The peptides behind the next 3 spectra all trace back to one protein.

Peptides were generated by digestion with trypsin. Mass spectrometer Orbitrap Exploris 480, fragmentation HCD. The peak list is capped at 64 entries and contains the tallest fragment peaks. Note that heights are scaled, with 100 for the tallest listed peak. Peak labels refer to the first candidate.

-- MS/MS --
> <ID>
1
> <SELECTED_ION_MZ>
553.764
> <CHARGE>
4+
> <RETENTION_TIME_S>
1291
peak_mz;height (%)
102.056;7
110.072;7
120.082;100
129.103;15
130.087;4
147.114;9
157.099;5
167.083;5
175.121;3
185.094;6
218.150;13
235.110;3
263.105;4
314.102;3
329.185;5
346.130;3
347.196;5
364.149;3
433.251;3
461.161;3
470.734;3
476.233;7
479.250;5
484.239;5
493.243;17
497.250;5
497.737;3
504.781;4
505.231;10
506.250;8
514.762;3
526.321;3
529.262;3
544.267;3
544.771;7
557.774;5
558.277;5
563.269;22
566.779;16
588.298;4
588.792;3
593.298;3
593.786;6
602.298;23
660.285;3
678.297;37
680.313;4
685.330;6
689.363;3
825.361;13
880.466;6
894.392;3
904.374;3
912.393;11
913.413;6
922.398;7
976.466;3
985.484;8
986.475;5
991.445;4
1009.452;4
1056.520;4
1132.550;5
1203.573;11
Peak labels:
- 147.11: y1 +K
- 218.15: y2 +A
- 347.20: y3 +E
- 476.23: y4 +E
- 563.27: y5 +S
- 678.30: y6 +D
- 825.36: y7 +F
- 912.39: y8 +S
- 1009.45: y9 +P
- 505.23: y9^2+
- 526.32: b4
- 985.48: b8
- 493.24: b8^2+
- 1132.55: b9 +F
- 566.78: b9^2+
- 1203.57: b10 +A
- 602.30: b10^2+
- 129.10: y1-H2O
- 130.09: y1-NH3
- 329.19: y3-H2O
- 660.29: y6-H2O
- 894.39: y8-H2O
- 991.45: y9-H2O
- 484.24: b8-H2O^2+
- 557.77: b9-H2O^2+
- 593.30: b10-H2O^2+
- 593.79: b10-NH3^2+
- 685.33: b12-H2O^2+
- 157.10: int PS-CO
- 167.08: int PS-H2O
- 185.09: int PS
- 235.11: int SF
- 263.11: int FD
- 102.06: immonium E
- 110.07: immonium H
- 120.08: immonium F
- 558.28: b9-H2O^2+ 13C
Call: LKHFENSEFAPSFDSEEAK 99%

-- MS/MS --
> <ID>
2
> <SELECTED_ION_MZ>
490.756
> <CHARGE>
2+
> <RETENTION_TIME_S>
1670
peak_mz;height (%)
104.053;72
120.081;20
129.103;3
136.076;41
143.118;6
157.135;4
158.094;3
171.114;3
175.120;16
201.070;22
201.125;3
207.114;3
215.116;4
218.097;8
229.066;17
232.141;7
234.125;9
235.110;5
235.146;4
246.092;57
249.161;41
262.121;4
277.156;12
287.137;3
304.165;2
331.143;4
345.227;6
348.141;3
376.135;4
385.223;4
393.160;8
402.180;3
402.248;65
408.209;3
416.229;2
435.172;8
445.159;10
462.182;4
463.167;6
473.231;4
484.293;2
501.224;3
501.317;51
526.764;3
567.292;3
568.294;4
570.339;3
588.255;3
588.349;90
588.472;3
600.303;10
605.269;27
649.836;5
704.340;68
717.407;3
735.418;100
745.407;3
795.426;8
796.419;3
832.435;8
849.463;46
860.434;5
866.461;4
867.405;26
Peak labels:
- 175.12: y1 +R
- 232.14: y2 +G
- 345.23: y3 +L
- 402.25: y4 +G
- 501.32: y5 +V
- 588.35: y6 +S
- 735.42: y7 +F
- 849.46: y8 +N
- 246.09: b2 +MN
- 393.16: b3 +F
- 158.09: y1-NH3
- 215.12: y2-NH3
- 385.22: y4-NH3
- 484.29: y5-NH3
- 570.34: y6-H2O
- 717.41: y7-H2O
- 832.44: y8-NH3
- 416.23: y8-H2O^2+
- 229.07: b2-NH3
- 376.14: b3-NH3
- 462.18: b4-H2O
- 463.17: b4-NH3
- 218.10: a2
- 143.12: int GL-CO
- 171.11: int GL
- 207.11: int FS-CO
- 234.13: int NF-CO
- 235.11: int FS
- 262.12: int NF
- 104.05: immonium M
- 120.08: immonium F
Call: MNFSVGLGR 99%

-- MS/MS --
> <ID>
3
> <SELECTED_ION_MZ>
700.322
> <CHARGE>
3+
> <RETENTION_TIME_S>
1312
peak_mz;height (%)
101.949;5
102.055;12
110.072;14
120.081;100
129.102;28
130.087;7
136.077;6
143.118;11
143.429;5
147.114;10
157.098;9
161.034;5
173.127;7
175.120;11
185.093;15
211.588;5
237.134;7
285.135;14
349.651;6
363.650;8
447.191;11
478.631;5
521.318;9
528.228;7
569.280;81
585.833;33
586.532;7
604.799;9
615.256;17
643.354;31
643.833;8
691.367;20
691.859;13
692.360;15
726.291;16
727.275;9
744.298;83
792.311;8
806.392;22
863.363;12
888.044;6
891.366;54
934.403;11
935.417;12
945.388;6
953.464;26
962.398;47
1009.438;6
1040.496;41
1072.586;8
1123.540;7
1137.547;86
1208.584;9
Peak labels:
- 147.11: y1 +K
- 691.37: y6
- 806.39: y7 +D
- 953.46: y8 +F
- 1040.50: y9 +S
- 1137.55: y10 +P
- 569.28: y10^2+
- 1208.58: y11 +A
- 604.80: y11^2+
- 285.14: b2 +HF
- 528.23: b4 +EN
- 615.26: b5 +S
- 744.30: b6 +E
- 891.37: b7 +F
- 962.40: b8 +A
- 129.10: y1-H2O
- 130.09: y1-NH3
- 726.29: b6-H2O
- 727.28: b6-NH3
- 363.65: b6-H2O^2+
- 945.39: b8-NH3
- 157.10: int PS-CO
- 185.09: int PS
- 447.19: int PSFD
- 102.06: immonium E
- 110.07: immonium H
- 120.08: immonium F
Call: HFENSEFAPSFDSEEAKK 99%

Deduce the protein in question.
cytochrome-c3 hydrogenase (C3Y92_13765, A0A4P6HM32, Solidesulfovibrio carbinolicus).

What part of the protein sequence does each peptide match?
MNFSVGLGR (1-9), LKHFENSEFAPSFDSEEAK (240-258), HFENSEFAPSFDSEEAKK (242-259).

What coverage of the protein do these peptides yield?
9%, that is 29 of 314 residues.